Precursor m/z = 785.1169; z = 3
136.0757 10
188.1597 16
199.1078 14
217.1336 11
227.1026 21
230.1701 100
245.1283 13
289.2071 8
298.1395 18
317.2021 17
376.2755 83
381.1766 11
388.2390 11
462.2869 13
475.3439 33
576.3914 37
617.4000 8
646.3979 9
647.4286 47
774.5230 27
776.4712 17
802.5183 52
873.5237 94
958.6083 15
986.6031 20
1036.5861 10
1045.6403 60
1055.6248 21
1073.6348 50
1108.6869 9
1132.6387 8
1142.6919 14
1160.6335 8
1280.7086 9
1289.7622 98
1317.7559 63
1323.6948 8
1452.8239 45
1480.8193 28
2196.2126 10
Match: [TMT6plex]-RAVPRQDIDSPNAGATVK[TMT6plex] - 90%
Modifications: a TMT 6/10/11-plex tag on the N-terminus and a TMT 6/10/11-plex tag on K18
Elemental formula: C95[13C]8H175N29[15N]2O31
Explained intensity: 26%
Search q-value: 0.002
Measured neutral mass: 2352.329 Da
Residues whose order the peaks leave open: R1-G14
Peak assignments:
- intact tag, 230.1701
- y1, 376.2755
- y2, 475.3439
- y3, 576.3914
- y4, 647.4286

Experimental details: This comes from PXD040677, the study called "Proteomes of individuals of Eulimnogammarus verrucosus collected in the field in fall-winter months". Sample details: organism: Eulimnogammarus verrucosus; material: whole body; setting: lake littoral, field collected. Enzyme used for proteolysis: trypsin. Instrument for these spectra: Q Exactive HF. Processing: isotope clusters collapsed and converted to charge 1; other peaks left as measured.